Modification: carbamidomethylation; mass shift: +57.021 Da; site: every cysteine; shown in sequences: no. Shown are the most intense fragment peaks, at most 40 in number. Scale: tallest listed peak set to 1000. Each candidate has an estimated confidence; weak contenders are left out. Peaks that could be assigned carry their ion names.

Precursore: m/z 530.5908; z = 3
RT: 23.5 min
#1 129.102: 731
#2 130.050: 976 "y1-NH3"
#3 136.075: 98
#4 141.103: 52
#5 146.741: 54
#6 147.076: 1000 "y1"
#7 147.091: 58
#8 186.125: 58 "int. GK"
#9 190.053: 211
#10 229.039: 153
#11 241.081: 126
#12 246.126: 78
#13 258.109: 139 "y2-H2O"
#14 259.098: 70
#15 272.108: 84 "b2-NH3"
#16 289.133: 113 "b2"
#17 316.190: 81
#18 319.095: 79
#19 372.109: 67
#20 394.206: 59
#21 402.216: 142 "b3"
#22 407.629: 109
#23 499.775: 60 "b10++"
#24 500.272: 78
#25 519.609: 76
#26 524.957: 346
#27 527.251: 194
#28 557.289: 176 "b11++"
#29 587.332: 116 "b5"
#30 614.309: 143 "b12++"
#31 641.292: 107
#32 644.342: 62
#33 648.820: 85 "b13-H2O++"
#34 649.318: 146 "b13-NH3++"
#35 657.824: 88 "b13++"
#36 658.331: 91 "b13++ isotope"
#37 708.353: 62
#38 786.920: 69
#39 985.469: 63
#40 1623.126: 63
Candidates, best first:
1) KCIGKPGGSLDNSEQ (confidence 0.99)
Chemical formula: C64H108N20O25S
Calculated monoisotopic mass: 1588.7515 Da
Explained intensity: 52%
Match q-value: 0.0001
Source protein: Mitochondrial import inner membrane translocase subunit Tim13 (TIMM13, Q9Y5L4)
Organism: Homo sapiens
Neutral mass: 1588.751 Da
Order not shown by the fragments: K1-C2, G4-K5, P6-L10

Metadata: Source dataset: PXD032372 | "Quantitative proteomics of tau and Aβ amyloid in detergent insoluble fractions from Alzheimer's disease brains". Sample from Homo sapiens. Protease for the digest: Lys-N. Measured on Orbitrap Eclipse (HCD).